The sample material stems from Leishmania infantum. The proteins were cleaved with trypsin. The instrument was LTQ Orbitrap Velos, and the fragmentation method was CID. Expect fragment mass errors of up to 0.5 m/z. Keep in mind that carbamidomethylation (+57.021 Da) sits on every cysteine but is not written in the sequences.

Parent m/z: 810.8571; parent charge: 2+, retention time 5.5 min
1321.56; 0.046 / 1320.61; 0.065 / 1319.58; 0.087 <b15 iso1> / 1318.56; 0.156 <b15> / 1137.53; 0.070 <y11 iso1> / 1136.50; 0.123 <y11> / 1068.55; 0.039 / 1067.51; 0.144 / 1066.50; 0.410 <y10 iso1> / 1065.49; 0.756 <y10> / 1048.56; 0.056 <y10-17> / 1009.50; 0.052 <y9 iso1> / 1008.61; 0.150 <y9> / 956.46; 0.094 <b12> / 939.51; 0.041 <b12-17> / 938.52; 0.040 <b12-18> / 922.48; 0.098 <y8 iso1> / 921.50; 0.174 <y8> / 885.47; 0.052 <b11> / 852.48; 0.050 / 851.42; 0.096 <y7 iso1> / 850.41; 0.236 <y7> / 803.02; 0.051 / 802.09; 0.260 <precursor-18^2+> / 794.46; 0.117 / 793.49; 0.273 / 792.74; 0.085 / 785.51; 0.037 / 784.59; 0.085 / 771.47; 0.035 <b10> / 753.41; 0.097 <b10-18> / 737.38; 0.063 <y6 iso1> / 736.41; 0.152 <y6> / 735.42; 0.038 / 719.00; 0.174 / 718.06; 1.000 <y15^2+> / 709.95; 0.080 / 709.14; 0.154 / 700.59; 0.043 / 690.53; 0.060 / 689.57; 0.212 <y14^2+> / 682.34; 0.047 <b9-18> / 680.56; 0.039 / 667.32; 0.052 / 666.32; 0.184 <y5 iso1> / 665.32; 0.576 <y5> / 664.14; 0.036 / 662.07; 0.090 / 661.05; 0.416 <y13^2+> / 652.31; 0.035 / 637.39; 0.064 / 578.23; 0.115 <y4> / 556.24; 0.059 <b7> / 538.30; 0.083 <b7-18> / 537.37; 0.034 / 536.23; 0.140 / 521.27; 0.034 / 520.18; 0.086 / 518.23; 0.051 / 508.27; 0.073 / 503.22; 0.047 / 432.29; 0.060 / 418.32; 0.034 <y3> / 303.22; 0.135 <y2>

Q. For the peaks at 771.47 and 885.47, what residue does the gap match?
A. gap=114.00; residue=asparagine (N); residue mass=114.04

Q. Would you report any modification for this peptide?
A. No modifications to list.

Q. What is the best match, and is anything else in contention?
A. SVGGPSAGSANASCDQR [99%]